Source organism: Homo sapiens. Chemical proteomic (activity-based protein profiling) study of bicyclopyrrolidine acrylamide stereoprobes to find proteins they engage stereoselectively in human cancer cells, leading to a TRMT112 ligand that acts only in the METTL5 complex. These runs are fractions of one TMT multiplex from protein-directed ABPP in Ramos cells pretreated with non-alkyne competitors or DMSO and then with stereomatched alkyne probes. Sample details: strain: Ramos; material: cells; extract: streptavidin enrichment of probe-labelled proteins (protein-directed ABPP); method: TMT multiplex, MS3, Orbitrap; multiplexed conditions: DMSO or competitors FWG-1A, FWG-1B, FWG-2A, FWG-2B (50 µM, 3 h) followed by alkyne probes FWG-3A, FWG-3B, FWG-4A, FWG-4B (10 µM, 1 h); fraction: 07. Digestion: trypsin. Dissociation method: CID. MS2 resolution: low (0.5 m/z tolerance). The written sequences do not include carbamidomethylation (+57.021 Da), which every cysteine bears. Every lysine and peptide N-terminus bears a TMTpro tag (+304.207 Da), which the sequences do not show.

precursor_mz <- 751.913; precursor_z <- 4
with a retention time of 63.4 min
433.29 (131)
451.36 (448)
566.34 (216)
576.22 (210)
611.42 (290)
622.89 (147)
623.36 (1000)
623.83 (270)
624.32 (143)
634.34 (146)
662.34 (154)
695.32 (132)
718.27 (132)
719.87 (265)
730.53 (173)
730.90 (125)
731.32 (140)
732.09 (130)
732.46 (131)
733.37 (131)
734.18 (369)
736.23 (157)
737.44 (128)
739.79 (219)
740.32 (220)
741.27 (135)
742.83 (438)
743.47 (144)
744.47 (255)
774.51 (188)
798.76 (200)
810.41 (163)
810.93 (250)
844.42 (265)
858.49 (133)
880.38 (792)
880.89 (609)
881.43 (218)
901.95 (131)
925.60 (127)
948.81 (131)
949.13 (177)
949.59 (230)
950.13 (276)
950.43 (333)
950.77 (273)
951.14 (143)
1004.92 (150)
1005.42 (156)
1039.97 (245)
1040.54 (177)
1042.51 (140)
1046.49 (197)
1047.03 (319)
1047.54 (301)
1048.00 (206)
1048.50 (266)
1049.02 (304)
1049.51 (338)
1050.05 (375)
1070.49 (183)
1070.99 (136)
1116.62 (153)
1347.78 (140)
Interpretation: QKPPADLRPDEEVFYCK
Conf.: very high, 99%
Not ruled out: none
Modifications: only the fixed ones
Elemental formula: C117[13C]21H217N27[15N]6O38S
Explained intensity: 21%
Bonds covered: 5 of 16
Protein match: Bromodomain adjacent to zinc finger domain protein 1A (BAZ1A, Q9NRL2)
Species: Homo sapiens
Order not shown by the fragments: Q1-K2, P3-D6, L7-F14
Fragment annotation:
623.36: b6++
880.38: y11++
451.36: y1+
611.42: y2+
774.51: y3+
1070.49: y15++
1116.62: b14++
1042.51: b13++ or b4-NH3+